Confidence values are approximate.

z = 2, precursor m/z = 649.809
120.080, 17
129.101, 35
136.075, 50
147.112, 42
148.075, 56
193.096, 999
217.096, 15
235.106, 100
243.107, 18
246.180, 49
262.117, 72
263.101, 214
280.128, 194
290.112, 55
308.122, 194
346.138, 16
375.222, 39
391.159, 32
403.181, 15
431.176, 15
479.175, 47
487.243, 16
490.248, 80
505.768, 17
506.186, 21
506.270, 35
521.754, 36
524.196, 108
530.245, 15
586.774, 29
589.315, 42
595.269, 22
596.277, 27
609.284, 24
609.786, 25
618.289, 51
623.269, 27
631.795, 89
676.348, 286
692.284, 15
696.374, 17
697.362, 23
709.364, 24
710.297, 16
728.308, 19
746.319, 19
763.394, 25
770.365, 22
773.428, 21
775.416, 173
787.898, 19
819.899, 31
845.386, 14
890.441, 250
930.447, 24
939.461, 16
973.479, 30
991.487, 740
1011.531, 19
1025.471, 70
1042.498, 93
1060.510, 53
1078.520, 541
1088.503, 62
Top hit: [Carbamidomethyl]-YSTDVSVDEVK
Est. probability: 65%
Also possible: anything else [35%]
Measured neutral mass: 1297.603 Da
Peak annotations:
* 147.112 = y1
* 246.180 = y2
* 375.222 = y3
* 490.248 = y4
* 589.315 = y5
* 676.348 = y6
* 775.416 = y7
* 890.441 = y8
* 991.487 = y9
* 1078.520 = y10
* 308.122 = b2
* 524.196 = b4
* 623.269 = b5
* 710.297 = b6
* 129.101 = y1-H2O
* 973.479 = y9-H2O
* 487.243 = y9-H2O^2+
* 1060.510 = y10-H2O
* 290.112 = b2-H2O
* 391.159 = b3-H2O
* 506.186 = b4-H2O
* 692.284 = b6-H2O
* 193.096 = a1
* 280.128 = a2
* 595.269 = a5
* 403.181 = int. STDV
* 431.176 = int. SVDE
* 136.075 = Imm-Y

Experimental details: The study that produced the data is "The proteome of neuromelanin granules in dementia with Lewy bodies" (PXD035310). The sample was prepared from Homo sapiens. The peptides result from digestion with trypsin. The measurements used Orbitrap Fusion Lumos as the mass spectrometer and HCD for fragmentation.